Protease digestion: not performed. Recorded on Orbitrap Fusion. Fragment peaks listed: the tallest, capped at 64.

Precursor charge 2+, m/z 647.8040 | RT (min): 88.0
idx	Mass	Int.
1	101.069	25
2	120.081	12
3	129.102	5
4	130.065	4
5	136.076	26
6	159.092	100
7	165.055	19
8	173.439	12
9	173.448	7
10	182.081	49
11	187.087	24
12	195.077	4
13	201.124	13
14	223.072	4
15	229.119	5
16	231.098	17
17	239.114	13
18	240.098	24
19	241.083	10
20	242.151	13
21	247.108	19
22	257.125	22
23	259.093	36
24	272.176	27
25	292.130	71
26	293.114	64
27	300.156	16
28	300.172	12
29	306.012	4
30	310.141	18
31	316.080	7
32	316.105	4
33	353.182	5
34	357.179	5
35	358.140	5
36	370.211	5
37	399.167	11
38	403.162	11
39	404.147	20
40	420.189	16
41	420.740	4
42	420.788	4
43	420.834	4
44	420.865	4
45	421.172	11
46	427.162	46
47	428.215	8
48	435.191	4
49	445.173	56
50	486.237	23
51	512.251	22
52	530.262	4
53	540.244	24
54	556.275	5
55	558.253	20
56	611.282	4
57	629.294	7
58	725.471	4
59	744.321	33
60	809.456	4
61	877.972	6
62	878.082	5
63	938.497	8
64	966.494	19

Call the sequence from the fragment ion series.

Precursor: m/z 647.8040; charge: 2+; neutral mass: 1293.593 Da.

b ions in order from the N-terminus, measured from a proton (1.007):
b2 259.093: +258.086 = possibly E + E
b3 445.173: +186.080 = W
b4 558.253: +113.080 = L/I
b5 629.294: +71.041 = A
b6 744.321: +115.027 = D
Last b ion to whole peptide (MH+, less water): 532.27 = a gap, left open

From these steps alone: <gap 258.086>WLAD<gap 532.27>. L = Leu or Ile.

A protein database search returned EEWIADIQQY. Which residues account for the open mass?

EE accounts for the 258.086 gap (calc. 258.085).
IQQY accounts for the 532.27 gap (calc. 532.265).
Calculated mass 1293.588 Da; observed 1293.593 Da.

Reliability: 99%
Peaks accounted for: {"immonium Y": 136.08, "immonium W": 159.09, "y1": 182.08, "int DI-CO": 201.12, "int DI": 229.12, "a2": 231.10, "b2-H2O": 241.08, "int IQ": 242.15, "int QQ": 257.13, "b2": 259.09, "int WI-CO": 272.18, "y2-H2O": 292.13, "y2-NH3": 293.11, "int IAD": 300.16, "int WI": 300.17, "y2": 310.14, "int DIQ": 357.18, "int IQQ": 370.21, "y3-H2O": 420.19, "y3-NH3": 421.17, "b3-H2O": 427.16, "int ADIQ": 428.22, "b3": 445.17, "int WIAD": 486.24, "a4": 530.26, "b4-H2O": 540.24, "b4": 558.25, "b5-H2O": 611.28, "b5": 629.29, "b6": 744.32}